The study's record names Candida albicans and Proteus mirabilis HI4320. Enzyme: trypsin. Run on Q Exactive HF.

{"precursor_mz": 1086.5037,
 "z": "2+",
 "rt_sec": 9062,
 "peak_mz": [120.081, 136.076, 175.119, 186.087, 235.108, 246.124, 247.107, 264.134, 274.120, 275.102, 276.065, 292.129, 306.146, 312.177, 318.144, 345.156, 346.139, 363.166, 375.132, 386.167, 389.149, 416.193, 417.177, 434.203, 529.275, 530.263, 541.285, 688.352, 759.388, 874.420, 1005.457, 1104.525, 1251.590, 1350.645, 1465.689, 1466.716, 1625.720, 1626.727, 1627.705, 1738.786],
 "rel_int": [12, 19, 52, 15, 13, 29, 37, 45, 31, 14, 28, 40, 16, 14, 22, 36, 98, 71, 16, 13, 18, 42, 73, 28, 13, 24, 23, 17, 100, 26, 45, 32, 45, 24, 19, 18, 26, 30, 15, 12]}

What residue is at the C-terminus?
R (arginine).

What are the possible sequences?
QYAALC[+57.0215]DVFVMDAFGTAHR - 0.99

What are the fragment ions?
y7 759.388, b3-NH3 346.139, b4-NH3 417.177, b3 363.166, y1 175.119, y9 1005.457, y11 1251.590, a2 264.134, b4-H2O 416.193, b2 292.129, b3-H2O 345.156, y10 1104.525, b2-H2O 274.120, y14 13C 1626.727, C[+57.0215]D internal 276.065, b4 434.203, y8 874.420, y14 1625.720, b5-NH3 530.263, y5 541.285, y13 1465.689, Y immonium 136.076, LC[+57.0215]D internal 389.149, y6 688.352, C[+57.0215]DV internal 375.132, YAA internal 306.146, b2-NH3 275.102, y2 312.177, YA internal 235.108, b5-H2O 529.275, F immonium 120.081